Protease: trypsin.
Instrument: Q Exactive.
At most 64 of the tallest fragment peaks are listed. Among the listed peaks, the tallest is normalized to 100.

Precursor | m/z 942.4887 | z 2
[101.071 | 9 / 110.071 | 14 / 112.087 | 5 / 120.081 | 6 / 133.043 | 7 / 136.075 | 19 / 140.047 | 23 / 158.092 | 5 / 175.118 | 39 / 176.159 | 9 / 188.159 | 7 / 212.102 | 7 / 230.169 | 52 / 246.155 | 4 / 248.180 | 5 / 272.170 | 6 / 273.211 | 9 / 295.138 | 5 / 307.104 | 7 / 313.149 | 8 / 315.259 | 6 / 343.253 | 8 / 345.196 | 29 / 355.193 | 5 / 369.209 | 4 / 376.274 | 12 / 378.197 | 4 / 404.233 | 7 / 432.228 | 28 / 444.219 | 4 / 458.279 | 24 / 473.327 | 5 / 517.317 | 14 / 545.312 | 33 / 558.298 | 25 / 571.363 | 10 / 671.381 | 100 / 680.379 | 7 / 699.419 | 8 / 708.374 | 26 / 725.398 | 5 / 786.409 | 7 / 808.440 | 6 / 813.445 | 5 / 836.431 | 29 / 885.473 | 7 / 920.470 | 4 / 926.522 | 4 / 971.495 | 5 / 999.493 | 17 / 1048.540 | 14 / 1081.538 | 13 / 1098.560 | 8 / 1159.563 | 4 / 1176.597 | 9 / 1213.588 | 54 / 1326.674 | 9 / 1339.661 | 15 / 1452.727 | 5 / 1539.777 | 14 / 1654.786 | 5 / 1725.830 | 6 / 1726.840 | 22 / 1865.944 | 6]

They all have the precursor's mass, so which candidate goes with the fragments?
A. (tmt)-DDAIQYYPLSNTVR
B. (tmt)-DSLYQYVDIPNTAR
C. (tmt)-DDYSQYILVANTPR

The answer is B.

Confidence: almost certain, 99%
Peak identities: 671.381 (y6), 1213.588 (b8), 230.169 (tag ion), 175.118 (y1), 545.312 (b3), 345.196 (b1), 836.431 (b5), 432.228 (b2), 708.374 (b4), 558.298 (y5), 136.075 (imm(Y)), 999.493 (b6), 1339.661 (y11), 1048.540 (y9), 517.317 (a3), 1539.777 (y13), 1081.538 (b7-NH3), 1176.597 (y10), 1326.674 (b9), 101.071 (imm(Q)), 1098.560 (b7), 313.149 (internal PNT), 786.409 (y7), 212.102 (internal PN), 680.379 (a4), 404.233 (a2), 885.473 (y8), 808.440 (a5), 112.087 (imm(R-NH3)), 971.495 (a6), 295.138 (internal PNT-H2O), 158.092 (y1-NH3), 444.219 (y4-NH3), 246.155 (y2), 1159.563 (y10-NH3)